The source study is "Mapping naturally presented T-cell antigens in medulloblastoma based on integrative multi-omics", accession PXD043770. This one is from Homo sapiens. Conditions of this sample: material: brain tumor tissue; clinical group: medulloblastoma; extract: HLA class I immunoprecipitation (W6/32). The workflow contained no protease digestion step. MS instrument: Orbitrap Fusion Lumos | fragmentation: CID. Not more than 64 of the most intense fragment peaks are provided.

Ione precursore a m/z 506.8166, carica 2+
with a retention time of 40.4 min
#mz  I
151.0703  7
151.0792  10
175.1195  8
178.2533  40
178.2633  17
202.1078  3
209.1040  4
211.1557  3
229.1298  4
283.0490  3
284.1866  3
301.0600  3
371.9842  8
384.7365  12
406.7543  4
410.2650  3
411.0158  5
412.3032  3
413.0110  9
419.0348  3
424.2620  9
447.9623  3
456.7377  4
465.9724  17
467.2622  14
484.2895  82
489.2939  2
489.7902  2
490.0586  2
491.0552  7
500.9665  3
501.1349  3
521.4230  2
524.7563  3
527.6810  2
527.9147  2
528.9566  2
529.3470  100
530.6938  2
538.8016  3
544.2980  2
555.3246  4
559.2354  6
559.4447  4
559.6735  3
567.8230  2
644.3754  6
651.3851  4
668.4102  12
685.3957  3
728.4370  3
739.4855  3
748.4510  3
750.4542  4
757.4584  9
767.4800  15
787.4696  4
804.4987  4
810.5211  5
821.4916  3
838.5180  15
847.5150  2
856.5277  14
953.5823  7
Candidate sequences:
1. RVLDALVAR (99%)
Mods: none
Molecular formula: C44H81N15O12
Error: -0.3 ppm
Explained intensity: 55%
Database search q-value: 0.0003
Source protein: Trafficking protein particle complex subunit 5 (TRAPPC5, Q8IUR0)
Protein positions: 64-72
Species: Homo sapiens
Observed mass: 1011.619 Da
Peak assignments: 175.1195 = y1, 229.1298 = y2-NH3, 467.2622 = b4-NH3, 484.2895 = b4, 529.3470 = y5, 555.3246 = b5, 644.3754 = y6, 651.3851 = b6-NH3, 668.4102 = b6, 739.4855 = a7, 750.4542 = b7-NH3, 757.4584 = y7, 767.4800 = b7, 810.5211 = a8, 821.4916 = b8-NH3, 838.5180 = b8, 856.5277 = y8